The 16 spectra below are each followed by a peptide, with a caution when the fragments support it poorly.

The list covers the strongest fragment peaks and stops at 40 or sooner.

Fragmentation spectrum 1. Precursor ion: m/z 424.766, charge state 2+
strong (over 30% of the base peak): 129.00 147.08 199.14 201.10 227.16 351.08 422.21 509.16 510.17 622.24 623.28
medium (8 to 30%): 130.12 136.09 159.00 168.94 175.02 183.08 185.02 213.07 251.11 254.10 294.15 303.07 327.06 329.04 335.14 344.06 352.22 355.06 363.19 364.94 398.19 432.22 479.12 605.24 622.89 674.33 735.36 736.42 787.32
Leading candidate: LLLSAGFK
Conf.: 0.99
Chemical formula: C41H69N9O10 | Backbone bonds with an ion: 7 of 7 | Order not shown by the fragments: none
Peak annotations: 129.00 (y1-H2O); 147.08 (y1); 199.14 (a2); 227.16 (b2); 294.15 (y2); 351.08 (y3); 352.22 (y3 iso1); 422.21 (y4); 509.16 (y5); 510.17 (y5 iso1); 605.24 (y6-NH3); 622.24 (y6); 674.33 (a7); 735.36 (y7)

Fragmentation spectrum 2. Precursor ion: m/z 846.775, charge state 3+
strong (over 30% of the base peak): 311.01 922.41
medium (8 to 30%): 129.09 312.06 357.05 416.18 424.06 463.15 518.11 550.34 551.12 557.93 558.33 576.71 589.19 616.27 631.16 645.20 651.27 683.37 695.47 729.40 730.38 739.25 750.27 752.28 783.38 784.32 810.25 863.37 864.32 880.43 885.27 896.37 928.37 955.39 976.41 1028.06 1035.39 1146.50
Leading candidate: [Gln->pyro-Glu]-QAQLQDLPDITWHLIGHLQSNK
Conf.: 0.90
Chemical formula: C114H176N32O34 | Backbone bonds with an ion: 7 of 21 | Order not shown by the fragments: Q1-Q3, Q5-L7, P8-W12, H13-L14, G16-H17, L18-K22
Peak annotations: 311.01 (b3); 424.06 (b4); 589.19 (y5); 752.28 (a7); 783.38 (y7); 784.32 (y7 iso1); 880.43 (y15^2); 896.37 (y8); 1146.50 (y10)

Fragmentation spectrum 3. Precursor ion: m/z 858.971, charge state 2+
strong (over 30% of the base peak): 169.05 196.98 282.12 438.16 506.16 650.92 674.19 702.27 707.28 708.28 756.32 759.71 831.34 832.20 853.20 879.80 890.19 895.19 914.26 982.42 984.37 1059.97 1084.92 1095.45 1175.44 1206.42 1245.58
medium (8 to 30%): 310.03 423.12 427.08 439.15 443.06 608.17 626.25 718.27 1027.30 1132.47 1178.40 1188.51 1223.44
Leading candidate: LAPVIQLFQNSPDFK
Conf.: 0.90
Chemical formula: C81H125N19O22 | Backbone bonds with an ion: 6 of 14 | Order not shown by the fragments: L1-P3, V4-I5, F8-Q9, N10-S11, P12-K15
Peak annotations: 282.12 (b3); 506.16 (y4); 707.28 (y6); 718.27 (y12^2 or b7-NH3); 982.42 (y8); 1095.45 (y9); 1223.44 (y10)

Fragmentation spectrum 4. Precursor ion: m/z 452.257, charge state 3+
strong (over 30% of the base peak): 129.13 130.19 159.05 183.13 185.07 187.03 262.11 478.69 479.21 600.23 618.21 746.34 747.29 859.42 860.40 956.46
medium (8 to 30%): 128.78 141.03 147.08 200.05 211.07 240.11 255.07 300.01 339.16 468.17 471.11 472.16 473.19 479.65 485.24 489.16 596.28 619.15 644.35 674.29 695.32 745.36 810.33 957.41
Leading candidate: DAIVPLKEQVDK
Conf.: 0.99
Chemical formula: C60H103N15O20 | Backbone bonds with an ion: 9 of 11 | Order not shown by the fragments: D1-A2, Q9-V10
Peak annotations: 129.13 (y1-H2O); 147.08 (y1); 159.05 (a2); 187.03 (b2); 200.05 (b4^2); 262.11 (y2); 300.01 (b3); 471.11 (y4-H2O); 472.16 (y4-NH3); 478.69 (y8^2); 489.16 (y4); 596.28 (b11-NH3^2 or b11-H2O^2); 618.21 (y5); 619.15 (y5 iso1); 746.34 (y6); 747.29 (y6 iso1); 859.42 (y7); 860.40 (y7 iso1); 956.46 (y8); 957.41 (y8 iso1)

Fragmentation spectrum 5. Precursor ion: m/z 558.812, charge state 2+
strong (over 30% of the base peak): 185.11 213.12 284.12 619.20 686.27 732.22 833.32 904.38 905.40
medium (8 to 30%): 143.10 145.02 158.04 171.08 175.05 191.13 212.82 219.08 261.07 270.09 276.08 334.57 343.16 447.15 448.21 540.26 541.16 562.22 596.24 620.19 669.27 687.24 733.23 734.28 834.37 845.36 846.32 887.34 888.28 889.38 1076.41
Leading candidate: IVAFQPTNAR
Conf.: 0.90
Chemical formula: C50H81N15O14 | Backbone bonds with an ion: 4 of 9 | Order not shown by the fragments: I1-V2, Q5-A9
Peak annotations: 158.04 (y1-NH3); 175.05 (y1); 185.11 (a2); 213.12 (b2); 284.12 (b3); 540.26 (y5-H2O); 541.16 (y5-NH3 or b5-H2O); 669.27 (y6-NH3); 686.27 (y6); 687.24 (y6 iso1); 833.32 (y7); 834.37 (y7 iso1); 887.34 (y8-NH3); 888.28 (y8-NH3 iso1); 904.38 (y8); 905.40 (y8 iso1)

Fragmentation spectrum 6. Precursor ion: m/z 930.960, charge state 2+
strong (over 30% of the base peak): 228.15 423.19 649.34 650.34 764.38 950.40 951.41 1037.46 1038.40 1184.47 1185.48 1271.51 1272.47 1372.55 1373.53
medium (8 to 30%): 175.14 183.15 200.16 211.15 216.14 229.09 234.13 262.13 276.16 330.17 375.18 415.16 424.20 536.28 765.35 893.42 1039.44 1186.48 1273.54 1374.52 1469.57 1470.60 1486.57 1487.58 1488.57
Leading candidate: LNFNTSFSGEDLLFTR
Conf.: 0.99
Chemical formula: C84H125N21O27 | Backbone bonds with an ion: 14 of 15 | Order not shown by the fragments: L1-N2
Peak annotations: 175.14 (y1); 200.16 (a2); 211.15 (b2-NH3); 228.15 (b2); 276.16 (y2); 375.18 (b3); 423.19 (y3); 424.20 (y3 iso1); 536.28 (y4); 649.34 (y5); 650.34 (y5 iso1); 764.38 (y6); 765.35 (y6 iso1); 893.42 (y7); 950.40 (y8); 951.41 (y8 iso1); 1037.46 (y9); 1038.40 (y9 iso1); 1184.47 (y10); 1185.48 (y10 iso1); 1271.51 (y11); 1272.47 (y11 iso1); 1372.55 (y12); 1469.57 (y13-NH3); 1470.60 (y13-NH3 iso1); 1486.57 (y13)

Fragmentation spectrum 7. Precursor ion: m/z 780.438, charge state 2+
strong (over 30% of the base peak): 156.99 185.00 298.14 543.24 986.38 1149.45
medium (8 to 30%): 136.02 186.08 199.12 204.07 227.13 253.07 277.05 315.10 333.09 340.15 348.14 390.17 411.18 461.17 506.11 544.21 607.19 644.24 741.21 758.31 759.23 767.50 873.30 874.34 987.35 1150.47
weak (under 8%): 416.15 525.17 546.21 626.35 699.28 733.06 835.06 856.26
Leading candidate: AILLYLDNTPLEGK
Conf.: 0.99
Chemical formula: C72H118N16O22 | Backbone bonds with an ion: 10 of 13 | Order not shown by the fragments: A1-I2, P10-L11, G13-K14
Peak annotations: 136.02 (Imm-Y); 156.99 (a2); 185.00 (b2); 204.07 (y2); 298.14 (b3); 315.10 (y3-H2O); 333.09 (y3); 411.18 (b4); 525.17 (y5-H2O); 543.24 (y5); 544.21 (y5 iso1); 546.21 (a5); 626.35 (y6-H2O); 644.24 (y6); 741.21 (y7-NH3); 758.31 (y7); 759.23 (y7 iso1); 856.26 (y8-NH3); 873.30 (y8); 874.34 (y8 iso1); 986.38 (y9); 987.35 (y9 iso1); 1149.45 (y10); 1150.47 (y10 iso1)

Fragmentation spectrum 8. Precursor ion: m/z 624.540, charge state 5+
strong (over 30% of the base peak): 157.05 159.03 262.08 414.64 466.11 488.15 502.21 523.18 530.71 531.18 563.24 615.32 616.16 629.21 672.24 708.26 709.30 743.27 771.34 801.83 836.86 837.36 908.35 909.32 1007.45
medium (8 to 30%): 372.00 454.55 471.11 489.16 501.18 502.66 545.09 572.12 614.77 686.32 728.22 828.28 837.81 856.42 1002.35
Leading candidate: LNHHLAGLFGVSSLAWTGHLVHVAIPESR
Conf.: 0.99
Chemical formula: C143H220N42O37 | Backbone bonds with an ion: 16 of 28 | Order not shown by the fragments: L1-H4, V11-L14, T17-L20, A24-I25, P26-E27, S28-R29
Peak annotations: 157.05 (y1-H2O); 159.03 (Imm-W); 262.08 (y2); 372.00 (b7^2); 454.55 (y8^2); 471.11 (y4-NH3); 488.15 (y4); 489.16 (y4 iso1); 502.21 (b4); 502.66 (b9^2); 531.18 (b10^2); 614.77 (b12-H2O^2); 615.32 (b5); 672.24 (y6); 686.32 (b6); 708.26 (y13^2); 743.27 (b7); 771.34 (y7); 801.83 (y14^2); 836.86 (y15^2); 856.42 (b8); 908.35 (y8); 1007.45 (y9)

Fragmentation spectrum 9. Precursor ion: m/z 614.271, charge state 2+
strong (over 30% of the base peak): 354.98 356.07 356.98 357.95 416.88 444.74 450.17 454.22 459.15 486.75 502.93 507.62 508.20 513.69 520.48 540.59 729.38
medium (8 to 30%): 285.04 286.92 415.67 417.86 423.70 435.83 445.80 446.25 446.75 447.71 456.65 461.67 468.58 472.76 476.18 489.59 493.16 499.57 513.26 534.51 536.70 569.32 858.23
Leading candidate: SAM[Oxidation]EDTLAAM[Oxidation]R
Conf.: 0.60
Peak annotations: 446.25 (y4-H2O); 461.67 (y8^2)

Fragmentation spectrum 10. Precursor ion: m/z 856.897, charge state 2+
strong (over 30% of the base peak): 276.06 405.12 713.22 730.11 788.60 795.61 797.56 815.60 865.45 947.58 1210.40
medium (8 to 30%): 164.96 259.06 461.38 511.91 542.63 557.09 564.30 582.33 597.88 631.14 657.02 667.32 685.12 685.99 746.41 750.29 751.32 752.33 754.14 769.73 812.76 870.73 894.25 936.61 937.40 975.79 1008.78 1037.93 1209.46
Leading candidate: FQEVGDTADNYGQIR
Conf.: 0.90
Chemical formula: C73H109N21O27 | Backbone bonds with an ion: 6 of 14 | Order not shown by the fragments: F1-Q2, G5-T7, N10-R15
Peak annotations: 259.06 (b2-NH3); 276.06 (b2); 405.12 (b3); 750.29 (y6); 865.45 (y7); 936.61 (y8); 1209.46 (y11)

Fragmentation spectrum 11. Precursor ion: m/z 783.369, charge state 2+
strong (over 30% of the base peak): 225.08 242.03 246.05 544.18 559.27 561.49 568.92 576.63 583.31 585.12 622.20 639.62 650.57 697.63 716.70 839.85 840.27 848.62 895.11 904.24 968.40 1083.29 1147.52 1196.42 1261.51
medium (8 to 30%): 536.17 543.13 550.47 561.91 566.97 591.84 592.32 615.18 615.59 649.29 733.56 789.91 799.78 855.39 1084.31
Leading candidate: LQIDQDM[Oxidation]M[Oxidation]AELAR
Conf.: 0.90
Chemical formula: C63H108N18O24S2 | Backbone bonds with an ion: 4 of 12 | Order not shown by the fragments: L1-Q2, I3-Q5, D6-M8, A9-L11, A12-R13
Peak annotations: 225.08 (b2-NH3); 242.03 (b2); 246.05 (y2); 559.27 (y5); 968.40 (y8)

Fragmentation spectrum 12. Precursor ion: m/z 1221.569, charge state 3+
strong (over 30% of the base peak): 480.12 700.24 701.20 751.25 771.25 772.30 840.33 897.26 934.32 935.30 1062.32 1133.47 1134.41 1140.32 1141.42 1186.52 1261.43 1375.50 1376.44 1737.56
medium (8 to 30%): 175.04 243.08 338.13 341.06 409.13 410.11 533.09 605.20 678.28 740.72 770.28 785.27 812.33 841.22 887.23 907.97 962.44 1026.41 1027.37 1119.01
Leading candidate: SLFNAVAHGENPQDSATSVFSQNQAQYAGYAAYR
Conf.: 0.99
Chemical formula: C160H232N46O54 | Backbone bonds with an ion: 19 of 33 | Order not shown by the fragments: S1-A5, V6-H8, P12-D14, S15-T17, S18-V19, F20-Q22, G29-Y30
Peak annotations: 175.04 (y1); 338.13 (y2); 409.13 (y3); 480.12 (y4); 533.09 (b5); 700.24 (y6); 701.20 (y6 iso1); 740.72 (b14^2); 771.25 (y7); 812.33 (a8); 840.33 (b8); 897.26 (b9); 934.32 (y8); 962.44 (y17^2); 1026.41 (b10); 1062.32 (y9); 1133.47 (y10); 1140.32 (b11); 1141.42 (b11 iso1); 1261.43 (y11); 1375.50 (y12); 1737.56 (y15)

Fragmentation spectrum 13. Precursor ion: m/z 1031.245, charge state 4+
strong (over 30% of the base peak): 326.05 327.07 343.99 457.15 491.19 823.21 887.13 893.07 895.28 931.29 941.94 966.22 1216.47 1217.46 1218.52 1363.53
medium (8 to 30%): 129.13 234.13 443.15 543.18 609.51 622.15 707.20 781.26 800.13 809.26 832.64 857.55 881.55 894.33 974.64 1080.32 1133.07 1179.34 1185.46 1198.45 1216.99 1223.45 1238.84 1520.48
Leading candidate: NTQILGVSADDINSHQEFC[Carbamidomethyl]DSEGLKFPLLADTDGTVSK
Conf.: 0.90
Chemical formula: C176H277N47O65S | Backbone bonds with an ion: 8 of 37 | Order not shown by the fragments: N1-Q3, L5-A9, D10-K25, P27-D31, T32-D33, G34-V36, S37-K38
Peak annotations: 234.13 (y2); 326.05 (b3-H2O); 343.99 (b3); 457.15 (b4); 491.19 (y5); 707.20 (y7); 1080.32 (y29^3); 1133.07 (y31^3 or b31-H2O^3); 1198.45 (y12-H2O); 1216.47 (y12); 1363.53 (y13)

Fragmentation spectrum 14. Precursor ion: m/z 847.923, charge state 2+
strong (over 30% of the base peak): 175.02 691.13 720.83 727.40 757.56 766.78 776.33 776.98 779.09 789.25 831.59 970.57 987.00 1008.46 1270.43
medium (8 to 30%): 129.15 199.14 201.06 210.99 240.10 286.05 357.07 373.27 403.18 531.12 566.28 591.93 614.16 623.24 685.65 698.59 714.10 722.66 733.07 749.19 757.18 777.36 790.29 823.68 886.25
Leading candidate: LTPLGVEVYNFDGDR
Conf.: 0.60
Peak annotations: 175.02 (y1); 886.25 (y7); 1270.43 (y11)

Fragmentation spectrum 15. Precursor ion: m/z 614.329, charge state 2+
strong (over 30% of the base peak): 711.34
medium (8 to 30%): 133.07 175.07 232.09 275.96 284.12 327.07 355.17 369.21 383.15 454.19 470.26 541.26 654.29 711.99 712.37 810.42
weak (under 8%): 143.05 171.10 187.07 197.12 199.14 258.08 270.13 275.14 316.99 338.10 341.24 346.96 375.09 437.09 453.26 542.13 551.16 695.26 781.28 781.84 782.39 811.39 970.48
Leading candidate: AADC[Carbamidomethyl]VGIAPVVR
Conf.: 0.99
Chemical formula: C52H90N16O16S | Backbone bonds with an ion: 8 of 11 | Order not shown by the fragments: P9-V11
Peak annotations: 143.05 (b2); 175.07 (y1); 258.08 (b3); 355.17 (y3-H2O); 453.26 (y4-NH3); 470.26 (y4); 541.26 (y5); 542.13 (y5 iso1); 654.29 (y6); 711.34 (y7); 810.42 (y8); 811.39 (y8 iso1); 970.48 (y9)

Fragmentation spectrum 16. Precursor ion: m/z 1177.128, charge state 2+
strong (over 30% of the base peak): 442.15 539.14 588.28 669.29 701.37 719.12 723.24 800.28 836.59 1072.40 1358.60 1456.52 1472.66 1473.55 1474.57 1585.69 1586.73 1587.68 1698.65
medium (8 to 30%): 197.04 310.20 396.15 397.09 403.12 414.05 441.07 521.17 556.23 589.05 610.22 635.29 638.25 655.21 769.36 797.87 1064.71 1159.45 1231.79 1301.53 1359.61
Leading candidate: VSTGNPVIINGTEGTIVLNANNR
Conf.: 0.90
Chemical formula: C99H169N31O35 | Backbone bonds with an ion: 10 of 22 | Order not shown by the fragments: V1-P6, T12-I16, N19-A20, N21-R23
Peak annotations: 403.12 (y3); 441.07 (b5-H2O); 442.15 (b5-NH3); 539.14 (b6-NH3); 556.23 (b6); 588.28 (y5); 638.25 (b7-NH3); 655.21 (b7); 701.37 (y6); 800.28 (y7); 1301.53 (y12); 1358.60 (y13); 1359.61 (y13 iso1); 1472.66 (y14); 1473.55 (y14 iso1); 1585.69 (y15); 1586.73 (y15 iso1); 1698.65 (y16)

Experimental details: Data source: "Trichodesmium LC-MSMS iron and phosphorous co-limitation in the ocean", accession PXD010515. organism=Trichodesmium erythraeum IMS101. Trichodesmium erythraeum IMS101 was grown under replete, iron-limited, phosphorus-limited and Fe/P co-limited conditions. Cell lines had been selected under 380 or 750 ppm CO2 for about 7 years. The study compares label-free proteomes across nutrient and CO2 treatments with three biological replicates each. Digestion was done with trypsin. Instrument used: Orbitrap Fusion. Fragment masses are of low resolution, good to about 0.5 m/z.